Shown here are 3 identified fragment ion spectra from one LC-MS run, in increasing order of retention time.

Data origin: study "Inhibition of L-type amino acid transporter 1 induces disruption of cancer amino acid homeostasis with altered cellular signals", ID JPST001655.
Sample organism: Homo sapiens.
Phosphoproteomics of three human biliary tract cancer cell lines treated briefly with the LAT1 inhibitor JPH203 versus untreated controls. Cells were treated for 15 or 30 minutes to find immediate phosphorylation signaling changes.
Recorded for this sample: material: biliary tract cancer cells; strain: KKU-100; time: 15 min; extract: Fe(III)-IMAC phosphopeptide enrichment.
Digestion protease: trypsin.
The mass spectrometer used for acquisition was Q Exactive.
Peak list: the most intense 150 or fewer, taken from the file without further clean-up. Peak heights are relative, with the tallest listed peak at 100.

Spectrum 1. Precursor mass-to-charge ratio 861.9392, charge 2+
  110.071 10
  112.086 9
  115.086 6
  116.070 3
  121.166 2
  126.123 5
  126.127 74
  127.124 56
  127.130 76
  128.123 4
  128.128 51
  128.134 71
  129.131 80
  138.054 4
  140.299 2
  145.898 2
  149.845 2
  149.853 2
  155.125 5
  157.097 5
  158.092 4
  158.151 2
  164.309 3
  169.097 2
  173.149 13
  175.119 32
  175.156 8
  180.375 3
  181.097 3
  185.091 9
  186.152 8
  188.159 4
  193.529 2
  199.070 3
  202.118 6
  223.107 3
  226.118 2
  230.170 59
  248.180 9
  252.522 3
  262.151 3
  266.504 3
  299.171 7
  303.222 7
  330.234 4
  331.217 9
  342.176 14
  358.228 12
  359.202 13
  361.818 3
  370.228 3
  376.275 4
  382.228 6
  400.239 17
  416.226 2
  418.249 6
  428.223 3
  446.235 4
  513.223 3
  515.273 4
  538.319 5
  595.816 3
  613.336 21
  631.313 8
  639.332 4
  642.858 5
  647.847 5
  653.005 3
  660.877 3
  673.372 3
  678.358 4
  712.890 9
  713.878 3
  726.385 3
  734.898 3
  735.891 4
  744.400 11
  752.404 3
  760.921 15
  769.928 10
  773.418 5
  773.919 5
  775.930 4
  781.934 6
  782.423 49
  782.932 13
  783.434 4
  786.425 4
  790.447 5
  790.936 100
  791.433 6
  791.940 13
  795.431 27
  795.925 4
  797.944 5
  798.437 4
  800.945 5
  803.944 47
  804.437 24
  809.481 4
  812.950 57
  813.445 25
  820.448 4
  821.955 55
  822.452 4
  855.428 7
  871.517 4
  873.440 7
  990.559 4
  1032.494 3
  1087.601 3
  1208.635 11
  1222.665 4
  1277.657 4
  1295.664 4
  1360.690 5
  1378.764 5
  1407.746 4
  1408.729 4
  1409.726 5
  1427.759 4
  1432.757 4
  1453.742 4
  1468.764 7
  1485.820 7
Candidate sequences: {"[TMT6plex]-TS[Phospho]PVREIGQSPSR": 0.99}
PTMs: a TMT 6/10/11-plex tag on the N-terminus and phosphorylation on S2; Elemental formula: C66[13C]4H121N21[15N]O26P; Calculated monoisotopic mass: 1721.8665 Da; Bonds covered: 10 of 12; Protein's organism: Homo sapiens; Precursor neutral mass: 1721.864 Da
Fragment ions: 112.09 imm. R-NH3, 126.12 reporter, 126.13 reporter, 127.12 reporter, 127.13 reporter, 128.12 reporter, 128.13 reporter, 128.13 reporter, 129.13 reporter, 158.09 y1-NH3+, 175.12 y1+, 230.17 cleaved tag, 262.15 y2+, 299.17 internal IGQ, 303.22 a1+, 331.22 b1+, 342.18 y3-NH3+, 359.20 y3+, 400.24 b2-H3PO4+, 428.22 y4-H2O+, 446.24 y4+, 515.27 y9++, 613.34 y11++, 631.31 y6+, 639.33 b9++, 647.85 y12-H3PO4++, 726.39 y7-H2O+, 744.40 y7+, 812.95 precursor-H3PO4++, 813.45 precursor-H3PO4++ isotope, 855.43 y8-H2O+, 873.44 y8+, 1208.64 y11-NH3+, 1277.66 b9+

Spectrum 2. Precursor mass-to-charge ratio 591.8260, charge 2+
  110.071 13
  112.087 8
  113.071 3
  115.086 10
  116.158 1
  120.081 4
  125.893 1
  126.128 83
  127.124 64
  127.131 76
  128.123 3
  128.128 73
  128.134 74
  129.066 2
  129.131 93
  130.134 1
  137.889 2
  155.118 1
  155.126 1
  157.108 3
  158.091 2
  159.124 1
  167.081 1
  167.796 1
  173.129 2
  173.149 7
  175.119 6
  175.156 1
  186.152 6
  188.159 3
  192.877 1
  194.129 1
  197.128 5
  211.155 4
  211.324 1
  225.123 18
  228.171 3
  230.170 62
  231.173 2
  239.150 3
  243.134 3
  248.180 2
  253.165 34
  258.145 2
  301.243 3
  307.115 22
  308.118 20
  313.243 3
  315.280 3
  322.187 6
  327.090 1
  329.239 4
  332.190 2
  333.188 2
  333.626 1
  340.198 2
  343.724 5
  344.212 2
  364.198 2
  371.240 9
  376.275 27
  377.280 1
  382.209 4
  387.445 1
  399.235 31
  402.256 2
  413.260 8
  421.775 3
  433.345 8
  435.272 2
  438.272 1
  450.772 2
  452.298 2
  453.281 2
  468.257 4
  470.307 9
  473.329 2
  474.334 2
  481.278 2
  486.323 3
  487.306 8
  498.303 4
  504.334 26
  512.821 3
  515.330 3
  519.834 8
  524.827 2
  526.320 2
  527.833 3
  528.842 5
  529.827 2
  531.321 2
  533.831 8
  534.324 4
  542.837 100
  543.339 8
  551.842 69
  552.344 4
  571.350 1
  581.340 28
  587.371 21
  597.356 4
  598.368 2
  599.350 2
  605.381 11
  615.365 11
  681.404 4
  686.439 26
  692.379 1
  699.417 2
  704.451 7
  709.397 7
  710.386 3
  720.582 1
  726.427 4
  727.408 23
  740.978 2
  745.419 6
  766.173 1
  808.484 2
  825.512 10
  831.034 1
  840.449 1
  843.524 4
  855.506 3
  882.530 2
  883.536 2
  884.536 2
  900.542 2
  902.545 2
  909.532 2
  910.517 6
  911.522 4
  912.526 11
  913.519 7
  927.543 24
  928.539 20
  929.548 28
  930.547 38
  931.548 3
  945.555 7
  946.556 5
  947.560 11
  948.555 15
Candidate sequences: {"[Acetyl]-SIRVT[Phospho]QK[TMT6plex]": 0.99}
PTMs: acetylation on the N-terminus, phosphorylation on T5 and a TMT 6/10/11-plex tag on K7; Elemental formula: C45[13C]4H89N13[15N]O17P; Calculated monoisotopic mass: 1181.6372 Da; Bonds covered: 5 of 6; Protein's organism: Homo sapiens; Precursor neutral mass: 1181.637 Da
Fragment ions: 112.09 imm. R-NH3, 126.13 reporter, 127.12 reporter, 127.13 reporter, 128.12 reporter, 128.13 reporter, 128.13 reporter, 129.13 reporter, 130.13 reporter, 225.12 b2-H2O+, 230.17 cleaved tag, 231.17 cleaved tag isotope, 243.13 b2+, 343.72 y4-H3PO4++, 371.24 a3+, 376.28 y1+, 377.28 y1+ isotope, 382.21 b3-NH3+, 399.24 b3+, 421.78 y5-H3PO4++, 470.31 a4+, 481.28 b4-NH3+, 486.32 y2-H2O+, 487.31 y2-NH3+, 498.30 b4+, 504.33 y2+, 542.84 precursor-H3PO4++, 543.34 precursor-H3PO4++ isotope, 581.34 b5-H3PO4+, 587.37 y3-H3PO4+, 686.44 y4-H3PO4+, 709.40 b6-H3PO4+

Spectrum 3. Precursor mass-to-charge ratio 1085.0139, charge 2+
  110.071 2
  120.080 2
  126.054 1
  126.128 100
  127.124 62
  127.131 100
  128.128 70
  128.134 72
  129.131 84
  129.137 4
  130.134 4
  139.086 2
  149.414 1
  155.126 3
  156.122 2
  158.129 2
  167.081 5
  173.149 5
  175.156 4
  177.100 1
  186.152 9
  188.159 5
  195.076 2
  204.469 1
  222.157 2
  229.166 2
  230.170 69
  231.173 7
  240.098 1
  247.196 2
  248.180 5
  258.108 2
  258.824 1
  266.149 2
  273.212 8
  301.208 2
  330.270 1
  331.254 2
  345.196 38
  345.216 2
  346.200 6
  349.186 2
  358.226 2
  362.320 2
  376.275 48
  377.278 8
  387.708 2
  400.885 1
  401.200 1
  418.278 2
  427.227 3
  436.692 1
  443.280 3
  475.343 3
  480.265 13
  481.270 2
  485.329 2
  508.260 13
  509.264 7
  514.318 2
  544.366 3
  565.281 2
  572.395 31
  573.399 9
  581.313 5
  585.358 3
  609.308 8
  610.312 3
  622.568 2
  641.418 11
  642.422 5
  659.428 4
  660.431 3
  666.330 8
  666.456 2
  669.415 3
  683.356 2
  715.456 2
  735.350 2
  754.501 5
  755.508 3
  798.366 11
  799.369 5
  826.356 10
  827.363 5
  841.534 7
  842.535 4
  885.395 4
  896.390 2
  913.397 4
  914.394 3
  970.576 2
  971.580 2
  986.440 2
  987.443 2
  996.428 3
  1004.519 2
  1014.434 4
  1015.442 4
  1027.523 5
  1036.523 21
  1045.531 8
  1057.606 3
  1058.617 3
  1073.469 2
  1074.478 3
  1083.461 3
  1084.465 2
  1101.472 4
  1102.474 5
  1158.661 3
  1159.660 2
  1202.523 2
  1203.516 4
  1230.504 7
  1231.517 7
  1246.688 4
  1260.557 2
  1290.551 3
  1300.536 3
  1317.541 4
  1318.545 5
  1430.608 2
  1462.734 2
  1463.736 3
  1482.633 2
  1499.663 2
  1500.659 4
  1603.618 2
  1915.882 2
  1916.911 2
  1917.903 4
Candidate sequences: {"[TMT6plex]-DYTGC[Carbamidomethyl]STSESLS[Phospho]PVK[TMT6plex]": 0.99}
PTMs: a TMT 6/10/11-plex tag on the N-terminus, carbamidomethylation on C5, phosphorylation on S12 and a TMT 6/10/11-plex tag on K15; Elemental formula: C83[13C]8H148N19[15N]2O35PS; Calculated monoisotopic mass: 2168.0114 Da; Bonds covered: 14 of 14; Protein's organism: Homo sapiens; Precursor neutral mass: 2168.013 Da
Fragment ions: 126.13 reporter, 127.12 reporter, 127.13 reporter, 128.13 reporter, 128.13 reporter, 129.13 reporter, 129.14 reporter, 130.13 reporter, 230.17 cleaved tag, 231.17 cleaved tag isotope, 345.20 b1+, 346.20 b1+ isotope, 376.28 y1+, 377.28 y1+ isotope, 475.34 y2+, 480.27 a2+, 481.27 a2+ isotope, 508.26 b2+, 509.26 b2+ isotope, 572.40 y3+, 573.40 y3+ isotope, 581.31 a3+, 609.31 b3+, 610.31 b3+ isotope, 641.42 y4-H3PO4+, 642.42 y4-H3PO4+ isotope, 666.33 b4+, 754.50 y5-H3PO4+, 755.51 y5-H3PO4+ isotope, 798.37 a5+, 799.37 a5+ isotope, 826.36 b5+, 827.36 b5+ isotope, 841.53 y6-H3PO4+, 842.54 y6-H3PO4+ isotope, 885.40 a6+, 913.40 b6+, 914.39 b6+ isotope, 970.58 y7-H3PO4+, 971.58 y7-H3PO4+ isotope, 986.44 a7+, 987.44 a7+ isotope, 996.43 b7-H2O+, 1014.43 b7+, 1015.44 b7+ isotope, 1057.61 y8-H3PO4+, 1058.62 y8-H3PO4+ isotope, 1073.47 a8+, 1074.48 a8+ isotope, 1101.47 b8+, 1102.47 b8+ isotope, 1158.66 y9-H3PO4+, 1159.66 y9-H3PO4+ isotope, 1202.52 a9+, 1230.50 b9+, 1231.52 b9+ isotope, 1317.54 b10+, 1318.55 b10+ isotope, 1430.61 b11+, 1462.73 y12-H3PO4+, 1463.74 y12-H3PO4+ isotope, 1499.66 b12-H3PO4+, 1500.66 b12-H3PO4+ isotope